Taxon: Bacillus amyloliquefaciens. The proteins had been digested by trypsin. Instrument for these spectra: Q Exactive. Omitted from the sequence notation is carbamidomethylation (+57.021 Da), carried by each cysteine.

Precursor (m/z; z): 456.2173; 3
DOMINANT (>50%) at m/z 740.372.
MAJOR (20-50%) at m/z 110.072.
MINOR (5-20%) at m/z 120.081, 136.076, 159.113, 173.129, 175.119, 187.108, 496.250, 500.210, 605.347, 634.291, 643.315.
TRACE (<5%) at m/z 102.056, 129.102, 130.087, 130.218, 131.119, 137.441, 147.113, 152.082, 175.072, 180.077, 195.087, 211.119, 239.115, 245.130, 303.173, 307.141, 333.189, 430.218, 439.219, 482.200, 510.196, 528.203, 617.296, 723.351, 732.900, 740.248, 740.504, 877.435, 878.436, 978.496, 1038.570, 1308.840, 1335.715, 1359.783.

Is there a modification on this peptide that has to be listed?
The answer is no.

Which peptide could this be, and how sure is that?
VSSDTHPFYTGR
Probability correct: 0.99

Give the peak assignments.
740.372: y6; 110.072: H immonium; 159.113: a2; 136.076: Y immonium; 496.250: y4; 175.119: y1; 634.291: y11++; 120.081: F immonium; 643.315: y5; 187.108: b2; 239.115: int TH; 245.130: int PF; 439.219: y7++; 211.119: int TH-CO; 723.351: y6-NH3; 430.218: y7-H2O++; 878.436: y7 isotope; 877.435: y7; 978.496: y8; 175.072: int SS; 333.189: y3

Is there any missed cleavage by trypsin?
Missed cleavages: none.

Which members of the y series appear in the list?
y1, y3, y4, y5, y6, y7, y8 and y11.